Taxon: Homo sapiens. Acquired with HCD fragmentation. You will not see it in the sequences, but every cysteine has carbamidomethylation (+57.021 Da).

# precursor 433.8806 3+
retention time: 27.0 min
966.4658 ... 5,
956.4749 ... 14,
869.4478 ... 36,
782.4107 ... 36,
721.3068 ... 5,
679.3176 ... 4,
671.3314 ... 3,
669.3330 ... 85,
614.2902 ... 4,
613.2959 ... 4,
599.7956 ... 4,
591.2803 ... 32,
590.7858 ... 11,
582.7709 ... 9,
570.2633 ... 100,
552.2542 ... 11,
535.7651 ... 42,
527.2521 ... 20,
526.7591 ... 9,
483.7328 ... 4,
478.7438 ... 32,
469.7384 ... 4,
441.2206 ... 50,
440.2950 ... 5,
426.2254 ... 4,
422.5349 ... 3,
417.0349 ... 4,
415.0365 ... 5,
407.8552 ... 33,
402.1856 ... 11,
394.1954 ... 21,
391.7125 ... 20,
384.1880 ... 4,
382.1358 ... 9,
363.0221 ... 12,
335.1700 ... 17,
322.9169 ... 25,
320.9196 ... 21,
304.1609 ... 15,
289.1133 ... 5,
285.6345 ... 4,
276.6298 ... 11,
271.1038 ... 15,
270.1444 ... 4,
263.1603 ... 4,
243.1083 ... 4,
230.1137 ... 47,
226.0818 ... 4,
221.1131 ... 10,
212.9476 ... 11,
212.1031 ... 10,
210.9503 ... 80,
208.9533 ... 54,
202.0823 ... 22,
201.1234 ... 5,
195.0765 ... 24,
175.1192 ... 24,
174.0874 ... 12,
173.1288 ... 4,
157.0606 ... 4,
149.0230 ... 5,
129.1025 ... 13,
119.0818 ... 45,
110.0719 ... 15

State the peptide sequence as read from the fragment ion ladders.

The precursor at m/z 433.8806 with charge 3+ has a neutral mass of 1298.620 Da.

y series | from C-terminus | start H2O + H+ (19.018):
y1 175.1192: +156.1014 = R
y2 304.1609: +129.0417 = E
y3 441.2206: +137.0597 = H
y4 570.2633: +129.0427 = E
y5 669.3330: +99.0697 = V
y6 782.4107: +113.0777 = L/I
y7 869.4478: +87.0371 = S
y8 956.4749: +87.0271 = S
How far from the last y ion to MH+? 343.15 = unidentified residues

The steps fix [343.15]SSLVEHER, where a mass stands for residues that they leave open. L is written for L/I.

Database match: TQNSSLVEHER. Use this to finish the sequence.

343.15 Da is TQN, whose residues add up to 343.149.
Peptide mass: 1298.621 Da (calculated).

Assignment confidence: 99%
Ions assigned:
* 175.12 = y_1
* 304.16 = y_2
* 441.22 = y_3
* 221.11 = y_3²⁺
* 570.26 = y_4
* 285.63 = y_4²⁺
* 669.33 = y_5
* 335.17 = y_5²⁺
* 782.41 = y_6
* 391.71 = y_6²⁺
* 869.45 = y_7
* 956.47 = y_8
* 478.74 = y_8²⁺
* 535.77 = y_9²⁺
* 599.80 = y_10²⁺
* 230.11 = b_2
* 552.25 = y_4-H2O
* 276.63 = y_4-H2O²⁺
* 426.23 = y_7-H2O²⁺
* 469.74 = y_8-H2O²⁺
* 526.76 = y_9-H2O²⁺
* 527.25 = y_9-NH3²⁺
* 590.79 = y_10-H2O²⁺
* 591.28 = y_10-NH3²⁺
* 212.10 = b_2-H2O
* 613.30 = b_6-H2O
* 173.13 = internal SL-CO
* 174.09 = internal NS-CO
* 201.12 = internal SL
* 202.08 = internal NS
* 243.11 = internal QN
* 271.10 = internal NSS-H2O
* 289.11 = internal NSS
* 110.07 = Imm-H